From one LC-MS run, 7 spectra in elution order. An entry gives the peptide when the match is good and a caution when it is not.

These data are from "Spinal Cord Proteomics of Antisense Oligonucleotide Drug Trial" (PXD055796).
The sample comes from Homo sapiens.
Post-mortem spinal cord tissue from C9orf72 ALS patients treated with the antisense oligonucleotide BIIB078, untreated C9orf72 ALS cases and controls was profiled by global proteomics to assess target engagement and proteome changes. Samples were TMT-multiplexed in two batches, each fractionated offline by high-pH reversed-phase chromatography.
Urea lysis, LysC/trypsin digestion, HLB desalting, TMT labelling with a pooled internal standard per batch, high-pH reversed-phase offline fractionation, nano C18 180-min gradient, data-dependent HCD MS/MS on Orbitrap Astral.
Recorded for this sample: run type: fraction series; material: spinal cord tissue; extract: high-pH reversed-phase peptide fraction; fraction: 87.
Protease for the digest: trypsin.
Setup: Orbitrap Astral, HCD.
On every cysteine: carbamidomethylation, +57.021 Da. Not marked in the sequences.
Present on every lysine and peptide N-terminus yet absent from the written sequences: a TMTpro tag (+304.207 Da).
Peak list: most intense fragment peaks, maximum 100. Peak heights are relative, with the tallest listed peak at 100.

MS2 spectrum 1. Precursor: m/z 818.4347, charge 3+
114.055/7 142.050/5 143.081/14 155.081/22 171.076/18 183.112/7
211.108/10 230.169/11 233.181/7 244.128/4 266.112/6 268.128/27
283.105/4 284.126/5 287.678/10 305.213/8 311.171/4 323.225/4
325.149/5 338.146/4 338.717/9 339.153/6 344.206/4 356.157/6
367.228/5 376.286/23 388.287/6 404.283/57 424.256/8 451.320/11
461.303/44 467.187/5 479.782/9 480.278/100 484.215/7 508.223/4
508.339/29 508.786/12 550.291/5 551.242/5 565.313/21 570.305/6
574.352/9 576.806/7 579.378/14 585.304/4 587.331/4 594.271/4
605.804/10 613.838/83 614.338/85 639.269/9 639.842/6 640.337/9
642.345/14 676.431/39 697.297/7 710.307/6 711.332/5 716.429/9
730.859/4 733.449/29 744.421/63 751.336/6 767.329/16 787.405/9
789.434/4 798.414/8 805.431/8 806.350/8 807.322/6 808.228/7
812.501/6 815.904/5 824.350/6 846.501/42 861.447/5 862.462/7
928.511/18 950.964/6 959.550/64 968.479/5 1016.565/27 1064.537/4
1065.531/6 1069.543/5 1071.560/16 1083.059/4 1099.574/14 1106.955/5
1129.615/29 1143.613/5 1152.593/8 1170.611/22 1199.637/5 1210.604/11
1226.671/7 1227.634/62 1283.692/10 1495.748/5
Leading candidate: VGP[+15.9949]P[+15.9949]GPSGNAGPP[+15.9949]GP[+15.9949]P[+15.9949]GPAGK
P(correct): 75%
Alternatives: other (prob. 25%)
Ions assigned:
480.278 y7^2
614.338 y10^2 M+1
613.838 y10^2
959.550 y7
744.421 b5
1227.634 b11
404.283 b1
461.303 b2
846.501 y6
676.431 y4
733.449 y5
508.339 y2
1129.615 y9
1016.565 y8
268.128 int P[+15.9949]GP
376.286 a1
155.081 int GP
1170.611 b10
565.313 y9^2
171.076 int GP[+15.9949]
928.511 b7
642.345 y11^2
143.081 int GP[+15.9949]-CO
1099.574 b9
579.378 y3
508.786 y8^2
451.320 y1
1210.604 b11-NH3
211.108 int PP[+15.9949]
1283.692 y11
574.352 b3
338.717 y4^2
716.429 y5-NH3
305.213 whole tag
1152.593 b10-H2O
1226.671 y10
484.215 int PSGNAG
183.112 int PP[+15.9949]-CO
356.157 int PSGN
551.242 int PP[+15.9949]GP[+15.9949]P[+15.9949]G
284.126 int GP[+15.9949]P[+15.9949]
325.149 int GPP[+15.9949]G
1199.637 a11
367.228 y5^2

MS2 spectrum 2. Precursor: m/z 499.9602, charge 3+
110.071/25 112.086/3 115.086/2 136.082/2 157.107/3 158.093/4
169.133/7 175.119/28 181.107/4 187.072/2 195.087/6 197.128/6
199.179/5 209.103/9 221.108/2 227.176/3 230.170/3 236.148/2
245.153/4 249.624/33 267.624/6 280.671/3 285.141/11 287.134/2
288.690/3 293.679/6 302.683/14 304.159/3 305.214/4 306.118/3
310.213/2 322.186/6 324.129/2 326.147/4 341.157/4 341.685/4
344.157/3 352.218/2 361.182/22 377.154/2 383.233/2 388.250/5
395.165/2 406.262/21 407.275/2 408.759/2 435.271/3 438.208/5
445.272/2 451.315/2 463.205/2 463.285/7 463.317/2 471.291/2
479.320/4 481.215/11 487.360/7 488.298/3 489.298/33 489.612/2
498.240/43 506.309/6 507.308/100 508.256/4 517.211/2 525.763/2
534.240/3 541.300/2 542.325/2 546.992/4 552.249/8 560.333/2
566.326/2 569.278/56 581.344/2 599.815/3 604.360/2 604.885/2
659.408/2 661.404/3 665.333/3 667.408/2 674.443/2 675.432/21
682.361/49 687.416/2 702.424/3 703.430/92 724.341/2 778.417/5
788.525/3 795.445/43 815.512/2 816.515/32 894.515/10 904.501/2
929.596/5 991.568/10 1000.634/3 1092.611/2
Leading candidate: TTPVLLAHGER
P(correct): 99%
Alternatives: nothing close
Ions assigned:
507.308 b2
703.430 b4
569.278 y5
682.361 y6
498.240 y4
795.445 y7
249.624 y4^2
489.298 b2-H2O
816.515 b5
175.119 y1
110.071 imm(H)
361.182 y3
675.432 a4
406.262 b1
285.141 y5^2
481.215 y4-NH3
894.515 y8
991.568 y9
209.103 int AH
552.249 y5-NH3
169.133 int PV-CO
322.186 int LAH
195.087 int HG
197.128 int PV
199.179 int LL-CO
778.417 y7-NH3
929.596 b6
158.093 y1-NH3
341.685 y6^2
181.107 int AH-CO
305.214 whole tag
665.333 y6-NH3
1000.634 b7
435.271 int LLAH
344.157 y3-NH3
112.086 imm(R-NH3)
304.159 y2
306.118 int HGE-H2O
157.107 y1-H2O
227.176 int LL
395.165 int AHGE
1092.611 y10
310.213 int PVL
324.129 int HGE
604.360 b3
187.072 int GE
287.134 y2-NH3

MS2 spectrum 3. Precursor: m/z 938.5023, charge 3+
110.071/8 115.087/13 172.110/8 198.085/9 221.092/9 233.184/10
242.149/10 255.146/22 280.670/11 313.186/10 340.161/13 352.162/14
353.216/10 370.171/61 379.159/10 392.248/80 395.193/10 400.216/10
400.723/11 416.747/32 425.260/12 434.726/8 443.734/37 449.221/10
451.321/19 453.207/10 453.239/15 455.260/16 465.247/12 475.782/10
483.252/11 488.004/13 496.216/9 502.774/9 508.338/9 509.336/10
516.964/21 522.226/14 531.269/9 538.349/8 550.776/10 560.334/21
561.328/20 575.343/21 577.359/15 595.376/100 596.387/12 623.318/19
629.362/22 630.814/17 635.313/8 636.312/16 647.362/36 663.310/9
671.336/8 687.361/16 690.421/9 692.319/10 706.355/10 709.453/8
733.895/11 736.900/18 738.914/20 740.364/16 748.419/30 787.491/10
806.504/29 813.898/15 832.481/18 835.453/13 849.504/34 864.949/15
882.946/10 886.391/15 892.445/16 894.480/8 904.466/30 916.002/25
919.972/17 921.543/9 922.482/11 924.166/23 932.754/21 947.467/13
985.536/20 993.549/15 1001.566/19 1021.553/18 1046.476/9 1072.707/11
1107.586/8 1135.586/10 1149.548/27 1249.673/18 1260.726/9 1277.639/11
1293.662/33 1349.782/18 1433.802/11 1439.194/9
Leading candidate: SPASTSSVNGTPGSQ[+0.9840]LSTPRSGK at M+1
P(correct): 45%
Alternatives: SPASTSSVN[+0.9840]GTPGSQLSTPRSGK at M+1 (prob. 40%); other (prob. 15%)
Ions assigned, taking the likeliest candidate:
595.376 y3
392.248 b1
370.171 int NGTP
647.362 b4
1293.662 b11
748.419 b5
904.466 b7-H2O
629.362 b4-H2O
560.334 b3
575.343 y8^2
451.321 y1
1021.553 b8
577.359 y3-H2O
993.549 a8
835.453 b6
922.482 b7
1135.586 b9
1260.726 y9-H2O
508.338 y2

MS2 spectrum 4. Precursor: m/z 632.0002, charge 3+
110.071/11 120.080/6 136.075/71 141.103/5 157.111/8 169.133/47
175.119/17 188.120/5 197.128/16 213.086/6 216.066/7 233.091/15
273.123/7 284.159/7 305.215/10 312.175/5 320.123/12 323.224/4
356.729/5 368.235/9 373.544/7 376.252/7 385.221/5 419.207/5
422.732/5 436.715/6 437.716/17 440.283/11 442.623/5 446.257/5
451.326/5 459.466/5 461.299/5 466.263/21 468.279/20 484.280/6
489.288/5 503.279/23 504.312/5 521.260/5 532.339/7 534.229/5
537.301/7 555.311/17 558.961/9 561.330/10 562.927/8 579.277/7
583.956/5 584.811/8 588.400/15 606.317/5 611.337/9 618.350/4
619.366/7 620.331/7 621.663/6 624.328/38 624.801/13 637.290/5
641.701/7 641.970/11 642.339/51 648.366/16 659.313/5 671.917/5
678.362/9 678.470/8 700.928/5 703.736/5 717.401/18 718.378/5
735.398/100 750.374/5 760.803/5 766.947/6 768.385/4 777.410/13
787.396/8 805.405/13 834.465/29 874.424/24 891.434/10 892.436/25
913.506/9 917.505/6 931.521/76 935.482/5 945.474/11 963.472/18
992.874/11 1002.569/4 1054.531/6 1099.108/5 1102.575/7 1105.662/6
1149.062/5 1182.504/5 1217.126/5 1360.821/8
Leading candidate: YSSYSAPVSSSLSVR
P(correct): 99%
Alternatives: nothing close
Ions assigned:
735.398 y7
931.521 y9
136.075 imm(Y)
642.339 b3
169.133 int PV-CO
624.328 b3-H2O
834.465 y8
892.436 b5
874.424 b5-H2O
466.263 y9^2
468.279 b1
963.472 b6
555.311 b2
175.119 y1
197.128 int PV
648.366 y6
805.405 b4
777.410 a4
440.283 a1
945.474 b6-H2O
305.215 whole tag
561.330 y5
913.506 y9-H2O
787.396 b4-H2O
284.159 int PVS
537.301 b2-H2O
935.482 a6
718.378 y7-NH3
1002.569 y10

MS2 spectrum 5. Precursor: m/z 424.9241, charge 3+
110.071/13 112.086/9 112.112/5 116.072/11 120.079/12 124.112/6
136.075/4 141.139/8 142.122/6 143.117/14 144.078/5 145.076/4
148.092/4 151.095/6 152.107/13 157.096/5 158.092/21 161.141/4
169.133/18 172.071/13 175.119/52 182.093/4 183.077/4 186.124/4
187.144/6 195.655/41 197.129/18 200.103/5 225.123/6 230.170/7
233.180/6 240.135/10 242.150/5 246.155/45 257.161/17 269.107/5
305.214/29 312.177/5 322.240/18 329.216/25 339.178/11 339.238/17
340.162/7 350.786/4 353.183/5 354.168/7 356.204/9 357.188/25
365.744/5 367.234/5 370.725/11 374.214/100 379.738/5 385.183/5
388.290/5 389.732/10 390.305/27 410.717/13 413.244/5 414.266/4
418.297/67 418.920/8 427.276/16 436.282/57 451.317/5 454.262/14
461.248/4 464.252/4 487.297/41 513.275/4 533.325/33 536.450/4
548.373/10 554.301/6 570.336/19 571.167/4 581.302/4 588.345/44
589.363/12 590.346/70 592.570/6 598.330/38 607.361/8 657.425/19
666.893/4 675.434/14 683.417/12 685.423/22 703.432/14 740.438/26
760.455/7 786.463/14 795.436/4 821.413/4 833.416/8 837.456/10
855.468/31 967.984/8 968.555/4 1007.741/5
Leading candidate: IDGIT[-18.0106]IQAR
P(correct): 80%
Alternatives: other (prob. 20%)
Ions assigned:
374.214 y3
590.346 b3
418.297 b1
175.119 y1
246.155 y2
487.297 y4
533.325 b2
855.468 y8
305.214 whole tag
390.305 a1
740.438 y7
357.188 y3-NH3
685.423 b4-H2O
158.092 y1-NH3
570.336 y5
197.129 int IT[-18.0106]
169.133 int IT[-18.0106]-CO
675.434 a4
703.432 b4
786.463 b5
683.417 y6
370.725 y7^2
837.456 y8-H2O
112.086 imm(R-NH3)
356.204 y3-H2O
418.920 precursor-H2O^3
367.234 int GIT[-18.0106]I
200.103 int QA
242.150 int IQ

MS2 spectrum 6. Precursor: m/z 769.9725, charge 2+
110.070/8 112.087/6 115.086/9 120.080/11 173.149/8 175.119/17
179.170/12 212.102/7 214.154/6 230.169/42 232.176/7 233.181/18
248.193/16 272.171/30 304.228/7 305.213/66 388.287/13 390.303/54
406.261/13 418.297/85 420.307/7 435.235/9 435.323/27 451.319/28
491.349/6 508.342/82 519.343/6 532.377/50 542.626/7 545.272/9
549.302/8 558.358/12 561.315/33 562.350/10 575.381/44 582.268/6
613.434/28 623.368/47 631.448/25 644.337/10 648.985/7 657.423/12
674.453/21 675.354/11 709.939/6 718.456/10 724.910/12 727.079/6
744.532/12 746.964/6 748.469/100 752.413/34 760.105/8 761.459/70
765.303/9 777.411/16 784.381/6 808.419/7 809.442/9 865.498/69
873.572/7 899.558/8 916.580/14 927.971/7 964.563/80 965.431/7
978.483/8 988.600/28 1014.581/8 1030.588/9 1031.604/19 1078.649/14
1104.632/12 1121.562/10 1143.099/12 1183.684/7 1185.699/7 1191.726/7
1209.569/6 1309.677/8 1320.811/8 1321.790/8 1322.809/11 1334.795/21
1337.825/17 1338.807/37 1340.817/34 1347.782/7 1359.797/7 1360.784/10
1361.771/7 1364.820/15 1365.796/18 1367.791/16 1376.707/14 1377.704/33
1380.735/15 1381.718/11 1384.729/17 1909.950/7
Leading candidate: LR[+0.9840]VLEDGK
P(correct): 90%
Alternatives: nothing close
Ions assigned:
418.297 b1
508.342 y2
964.563 y6
761.459 precursor-NH3^2
865.498 y5
305.213 whole tag
390.303 a1
623.368 y3
575.381 b2
752.413 y4
451.319 y1
674.453 b3
1031.604 b6
916.580 b5
657.423 b3-NH3
558.358 b2-NH3
1104.632 y7-NH3
1014.581 b6-NH3
899.558 b5-NH3

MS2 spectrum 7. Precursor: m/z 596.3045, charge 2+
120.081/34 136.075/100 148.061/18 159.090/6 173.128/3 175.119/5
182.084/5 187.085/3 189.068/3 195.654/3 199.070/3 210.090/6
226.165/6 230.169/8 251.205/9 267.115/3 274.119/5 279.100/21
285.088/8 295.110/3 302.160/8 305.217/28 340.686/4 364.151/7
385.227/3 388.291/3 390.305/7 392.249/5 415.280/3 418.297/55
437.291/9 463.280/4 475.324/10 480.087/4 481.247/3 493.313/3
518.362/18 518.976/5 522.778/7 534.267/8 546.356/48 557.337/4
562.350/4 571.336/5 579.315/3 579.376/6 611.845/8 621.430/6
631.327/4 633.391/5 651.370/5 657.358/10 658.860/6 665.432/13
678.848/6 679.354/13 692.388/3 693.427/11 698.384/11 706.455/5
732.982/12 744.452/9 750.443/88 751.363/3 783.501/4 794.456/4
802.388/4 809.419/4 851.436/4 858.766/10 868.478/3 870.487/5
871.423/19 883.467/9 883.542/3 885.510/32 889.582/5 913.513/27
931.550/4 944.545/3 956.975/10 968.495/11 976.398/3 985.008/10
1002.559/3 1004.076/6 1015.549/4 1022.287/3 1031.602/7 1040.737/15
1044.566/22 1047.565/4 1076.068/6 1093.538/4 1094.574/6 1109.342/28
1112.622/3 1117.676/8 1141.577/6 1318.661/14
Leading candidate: IGAFGYME
P(correct): 99%
Alternatives: nothing close
Ions assigned:
136.075 imm(Y)
750.443 b5
418.297 b1
546.356 b3
120.081 imm(F)
305.217 whole tag
913.513 b6
1044.566 b7
279.100 y2
518.362 a3
148.061 y1
665.432 a4
693.427 b4
475.324 b2
390.305 a1
295.110 int YM
267.115 int YM-CO